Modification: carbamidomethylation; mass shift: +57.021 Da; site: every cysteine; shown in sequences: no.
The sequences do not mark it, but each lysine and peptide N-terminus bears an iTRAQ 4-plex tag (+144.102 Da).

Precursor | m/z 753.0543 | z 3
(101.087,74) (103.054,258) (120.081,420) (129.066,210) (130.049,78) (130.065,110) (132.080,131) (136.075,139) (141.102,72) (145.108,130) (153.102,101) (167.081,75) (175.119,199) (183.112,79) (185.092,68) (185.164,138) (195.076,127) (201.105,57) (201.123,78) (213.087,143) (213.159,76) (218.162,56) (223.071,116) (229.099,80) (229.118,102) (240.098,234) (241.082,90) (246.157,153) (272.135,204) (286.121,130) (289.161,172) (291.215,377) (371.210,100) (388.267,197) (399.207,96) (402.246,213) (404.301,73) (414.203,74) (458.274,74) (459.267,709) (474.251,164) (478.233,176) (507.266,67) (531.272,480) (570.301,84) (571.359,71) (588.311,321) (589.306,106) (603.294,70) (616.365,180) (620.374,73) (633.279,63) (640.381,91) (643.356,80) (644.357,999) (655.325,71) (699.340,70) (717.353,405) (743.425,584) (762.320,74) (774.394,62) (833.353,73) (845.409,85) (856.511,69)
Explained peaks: 175.119 = y1, 289.161 = y2, 402.246 = y3, 459.267 = y4, 588.311 = y5, 717.353 = y6, 845.409 = y7, 246.157 = b1, 474.251 = b3, 531.272 = b4, 644.357 = b5, 743.425 = b6, 856.511 = b7, 272.135 = y2-NH3, 570.301 = y5-H2O, 699.340 = y6-H2O, 414.203 = y7-H2O 2+, 478.233 = y8-H2O 2+, 218.162 = a1, 616.365 = a5, 185.164 = IV-CO internal, 201.105 = PM-CO internal, 201.123 = LD-CO internal, 213.159 = IV internal, 229.099 = PM internal, 229.118 = LD internal, 286.121 = PMG internal, 399.207 = PMGI internal, 145.108 = cleaved tag
Matches: {"TPMGIVLDALEQQEEGINR": "90%"}
PTMs: only the fixed ones | Molecular formula: C93[13C]3H161N26[15N]O33S | Calculated mass: 2256.1542 Da | Error: -5.8 ppm | Explained intensity: 60% | Cleavages seen: 13 of 18 | Protein: PRA1 family protein 3 (ARL6IP5, O75915) | Position in protein: 160-178 | Taxon: Homo sapiens | Observed mass: 2256.141 Da

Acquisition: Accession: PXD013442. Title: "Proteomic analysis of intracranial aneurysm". Species: Homo sapiens. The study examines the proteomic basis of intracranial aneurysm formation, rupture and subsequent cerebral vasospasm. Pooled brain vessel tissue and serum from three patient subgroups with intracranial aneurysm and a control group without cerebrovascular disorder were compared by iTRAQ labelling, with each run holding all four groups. Protease used: trypsin. Data were collected with HCD fragmentation on LTQ Orbitrap.